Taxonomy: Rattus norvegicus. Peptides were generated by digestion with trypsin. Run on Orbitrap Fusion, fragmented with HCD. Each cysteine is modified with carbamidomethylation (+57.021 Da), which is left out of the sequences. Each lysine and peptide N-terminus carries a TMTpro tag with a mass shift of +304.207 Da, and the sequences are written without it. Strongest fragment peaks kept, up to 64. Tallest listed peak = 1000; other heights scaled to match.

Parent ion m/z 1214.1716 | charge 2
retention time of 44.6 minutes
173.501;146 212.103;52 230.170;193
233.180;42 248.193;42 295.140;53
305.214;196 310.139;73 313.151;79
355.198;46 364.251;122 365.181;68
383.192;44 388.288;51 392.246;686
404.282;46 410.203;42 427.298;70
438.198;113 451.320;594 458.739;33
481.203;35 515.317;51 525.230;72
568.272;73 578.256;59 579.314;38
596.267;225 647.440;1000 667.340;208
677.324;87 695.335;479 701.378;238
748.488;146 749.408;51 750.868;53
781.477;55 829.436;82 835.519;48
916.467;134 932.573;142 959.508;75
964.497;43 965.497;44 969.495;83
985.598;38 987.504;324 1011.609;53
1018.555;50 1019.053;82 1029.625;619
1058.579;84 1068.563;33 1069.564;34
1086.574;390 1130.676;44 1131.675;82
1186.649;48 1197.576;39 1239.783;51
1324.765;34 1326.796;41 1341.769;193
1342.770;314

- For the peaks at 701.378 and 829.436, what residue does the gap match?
  For a gap of 128.058, the match is glutamine (Q), with residue mass 128.059.

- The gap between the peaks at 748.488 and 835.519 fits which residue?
  They sit 87.031 apart, and that matches serine (S) (residue mass 87.032).

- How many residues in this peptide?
  Length: 18 residues.

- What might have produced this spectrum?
  SPPDQSAVPNTPPSTPVK
Reliability: 99%

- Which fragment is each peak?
  451.32 (y1), 647.44 (y3), 748.49 (y4), 835.52 (y5), 932.57 (y6), 1029.63 (y7), 1130.68 (y8), 1341.77 (y10), 1018.56 (y17++), 392.25 (b1), 701.38 (b4), 829.44 (b5), 916.47 (b6), 987.50 (b7), 1086.57 (b8), 1011.61 (y7-H2O), 969.50 (b7-H2O), 1068.56 (b8-H2O), 364.25 (a1), 959.51 (a7), 1058.58 (a8), 212.10 (int. PN), 295.14 (int. PNT-H2O), 310.14 (int. PPD), 313.15 (int. PNT), 355.20 (int. SAVP), 383.19 (int. TPPS), 410.20 (int. PNTP), 438.20 (int. PPDQ), 525.23 (int. PPDQS), 579.31 (int. PPSTPV), 596.27 (int. PPDQSA), 305.21 (tag ion), 1019.05 (y17++ isotope), 1069.56 (b8-H2O isotope), 1342.77 (y10 isotope)

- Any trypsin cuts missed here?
  No missed cleavages.

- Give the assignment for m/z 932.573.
  m/z 932.573 is due to y6, that is, the last 6 residues (PSTPVK), charge 1+.

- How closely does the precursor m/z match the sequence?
  By calculation the m/z is 1214.1724, which means an error of -0.7 ppm.

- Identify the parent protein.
  Alpha-adducin (Add1, Q63028), residues 600 to 617.